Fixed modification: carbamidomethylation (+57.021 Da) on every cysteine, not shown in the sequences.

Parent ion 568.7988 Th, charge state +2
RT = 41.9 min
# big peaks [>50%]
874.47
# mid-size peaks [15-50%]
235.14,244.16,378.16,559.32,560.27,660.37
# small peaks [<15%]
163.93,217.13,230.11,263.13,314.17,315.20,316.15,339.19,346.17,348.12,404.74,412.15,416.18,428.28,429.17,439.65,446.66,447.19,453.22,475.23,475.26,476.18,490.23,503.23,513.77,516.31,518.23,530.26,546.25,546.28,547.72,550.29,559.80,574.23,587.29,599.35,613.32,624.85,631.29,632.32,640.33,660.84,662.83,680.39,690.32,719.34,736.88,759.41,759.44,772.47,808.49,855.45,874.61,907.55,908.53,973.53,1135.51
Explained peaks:
315.20 y3
428.28 y4
559.32 y5
660.37 y6
759.44 y7
874.47 y8
973.53 y9
263.13 b2
378.16 b3
560.27 b5-H2O
235.14 a2
559.80 precursor-H2O++
314.17 int. VDV
316.15 int. DVT
346.17 int. TMI
447.19 int. DVTM
Likeliest peptide: YVDVTMIAPK
Match confidence: secure
Could also be: none close
Modifications: none
Elemental formula: C52H85N11O15S
Theoretical neutral mass: 1135.5947 Da
Precursor mass error: -10.3 ppm
Intensity explained: 58%
Neutral mass: 1135.583 Da

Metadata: Proteins were subjected to digestion with trypsin.